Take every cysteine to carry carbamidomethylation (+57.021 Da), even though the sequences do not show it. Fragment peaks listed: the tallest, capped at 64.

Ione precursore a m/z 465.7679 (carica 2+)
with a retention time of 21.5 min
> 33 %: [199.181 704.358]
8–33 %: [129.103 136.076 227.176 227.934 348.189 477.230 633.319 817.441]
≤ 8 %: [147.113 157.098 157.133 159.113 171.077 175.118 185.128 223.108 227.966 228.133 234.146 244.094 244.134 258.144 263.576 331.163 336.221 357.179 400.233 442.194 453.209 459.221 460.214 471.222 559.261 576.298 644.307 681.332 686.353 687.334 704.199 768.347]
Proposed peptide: ILNLSGGEK, probability 75%
Annotation:
- 129.103: y1-H2O
- 147.113: y1
- 199.181: a2
- 227.176: b2
- 228.133: LN internal
- 244.094: GGE internal
- 258.144: y2-H2O
- 459.221: y5-H2O
- 477.230: y5
- 686.353: y7-H2O
- 687.334: y7-NH3
- 704.358: y7
- 817.441: y8

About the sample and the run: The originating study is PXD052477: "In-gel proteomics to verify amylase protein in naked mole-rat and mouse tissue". Species listed for the study: Mus musculus and Heterocephalus glaber. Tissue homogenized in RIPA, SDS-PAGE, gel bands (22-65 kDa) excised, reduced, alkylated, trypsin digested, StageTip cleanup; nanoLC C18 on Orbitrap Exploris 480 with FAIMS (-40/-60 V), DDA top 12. Experimental condition: extract: in-gel tryptic digest. Proteins were digested with trypsin. The peptide ions were fragmented by HCD; the mass spectrometer was Orbitrap Exploris 480.